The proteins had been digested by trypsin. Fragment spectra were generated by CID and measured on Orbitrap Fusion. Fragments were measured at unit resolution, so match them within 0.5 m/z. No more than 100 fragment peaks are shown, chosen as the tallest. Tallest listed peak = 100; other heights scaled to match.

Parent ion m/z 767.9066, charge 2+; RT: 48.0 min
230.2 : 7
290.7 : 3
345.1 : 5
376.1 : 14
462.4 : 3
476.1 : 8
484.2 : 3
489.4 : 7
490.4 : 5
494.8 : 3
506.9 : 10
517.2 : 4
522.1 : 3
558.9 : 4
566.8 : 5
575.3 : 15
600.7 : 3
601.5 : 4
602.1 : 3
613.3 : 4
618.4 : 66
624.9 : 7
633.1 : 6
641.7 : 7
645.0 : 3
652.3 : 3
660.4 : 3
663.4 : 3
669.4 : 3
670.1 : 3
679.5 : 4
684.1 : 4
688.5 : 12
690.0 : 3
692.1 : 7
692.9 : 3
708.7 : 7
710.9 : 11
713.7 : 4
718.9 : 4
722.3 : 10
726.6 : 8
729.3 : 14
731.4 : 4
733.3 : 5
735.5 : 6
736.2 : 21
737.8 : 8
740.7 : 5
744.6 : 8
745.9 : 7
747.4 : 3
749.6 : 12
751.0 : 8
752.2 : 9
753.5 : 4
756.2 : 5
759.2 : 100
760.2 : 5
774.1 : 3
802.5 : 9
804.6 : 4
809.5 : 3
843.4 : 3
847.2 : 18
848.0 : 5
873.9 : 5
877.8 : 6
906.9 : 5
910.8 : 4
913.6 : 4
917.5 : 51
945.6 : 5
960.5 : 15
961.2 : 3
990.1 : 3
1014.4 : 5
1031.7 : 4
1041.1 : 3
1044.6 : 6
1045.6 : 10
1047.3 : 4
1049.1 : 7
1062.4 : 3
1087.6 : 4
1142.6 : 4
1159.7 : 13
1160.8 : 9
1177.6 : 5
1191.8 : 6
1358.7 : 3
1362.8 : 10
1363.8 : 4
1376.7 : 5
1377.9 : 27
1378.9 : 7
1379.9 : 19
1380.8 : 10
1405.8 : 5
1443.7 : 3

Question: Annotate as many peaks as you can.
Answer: 376.1: y1 | 618.4: y3 | 847.2: y5 | 960.5: y6 | 1031.7: y7 | 1191.8: y8 | 575.3: b3 | 688.5: b4 | 802.5: b5 | 917.5: b6 | 1045.6: b7 | 1159.7: b8 | 601.5: y3-NH3 | 1142.6: b8-NH3 | 759.2: precursor-H2O++ | 1160.8: b8 iso1

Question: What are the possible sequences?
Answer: [TMT6plex]-NC[Carbamidomethyl]AINDQNK[TMT6plex] 99%

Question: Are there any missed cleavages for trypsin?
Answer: No.

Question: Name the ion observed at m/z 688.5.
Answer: That's b4 at m/z 688.5, in other words the first 4 residues (NCAI), charge 1+.